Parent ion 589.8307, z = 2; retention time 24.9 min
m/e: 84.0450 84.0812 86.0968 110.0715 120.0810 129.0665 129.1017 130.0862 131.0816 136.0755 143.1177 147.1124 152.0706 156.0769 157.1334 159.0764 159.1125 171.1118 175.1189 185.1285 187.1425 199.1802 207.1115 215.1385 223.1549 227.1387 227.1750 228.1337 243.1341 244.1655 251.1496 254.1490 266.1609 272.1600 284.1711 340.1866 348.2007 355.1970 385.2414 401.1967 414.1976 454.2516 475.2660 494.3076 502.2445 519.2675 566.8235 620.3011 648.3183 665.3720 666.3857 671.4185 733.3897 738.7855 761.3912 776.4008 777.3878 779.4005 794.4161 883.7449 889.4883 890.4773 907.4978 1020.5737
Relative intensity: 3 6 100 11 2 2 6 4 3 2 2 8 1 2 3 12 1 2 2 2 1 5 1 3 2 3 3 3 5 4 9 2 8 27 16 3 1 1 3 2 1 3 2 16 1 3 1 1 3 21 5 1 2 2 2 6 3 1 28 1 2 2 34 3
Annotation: 147.11 -> y1 +K, 284.17 -> y2 +H, 494.31 -> y4 +PL, 665.37 -> y6 +GN, 794.42 -> y7 +E, 907.50 -> y8 +L, 454.25 -> y8 2+, 1020.57 -> y9 +I, 159.08 -> b2 +TG, 272.16 -> b3 +I, 385.24 -> b4 +L, 129.10 -> y1-H2O, 130.09 -> y1-NH3, 266.16 -> y2-H2O, 776.40 -> y7-H2O, 777.39 -> y7-NH3, 889.49 -> y8-H2O, 890.48 -> y8-NH3, 254.15 -> b3-H2O, 131.08 -> a2, 244.17 -> a3, 143.12 -> int. GI-CO, 171.11 -> int. GI, 199.18 -> int. IL-CO, 215.14 -> int. LE-CO, 223.15 -> int. LH-CO, 227.18 -> int. IL, 243.13 -> int. LE, 251.15 -> int. LH, 348.20 -> int. PLH, 414.20 -> int. LEGN, 84.05 -> E-H2O immonium, 84.08 -> K-NH3 immonium, 86.10 -> L/I immonium, 110.07 -> H immonium
Proposed peptide: TGILEGNPLHK
Conf.: very strong, 99%
Other candidates: -
Modifications: none
Monoisotopic mass: 1177.6455 Da
Intensity explained: 86%
Protein match: Uncharacterized protein (HMP0721_1535, E6MHQ0)
Position in protein: 211-221
Protein's organism: Pseudoramibacter alactolyticus

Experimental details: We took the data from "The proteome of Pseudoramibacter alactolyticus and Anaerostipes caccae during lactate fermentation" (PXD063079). Species in the dataset: Anaerostipes caccae and Pseudoramibacter alactolyticus. Recorded for this sample: material: cells; time: mid-exponential phase. The protease here was trypsin. Fragmentation: HCD; instrument: Q Exactive.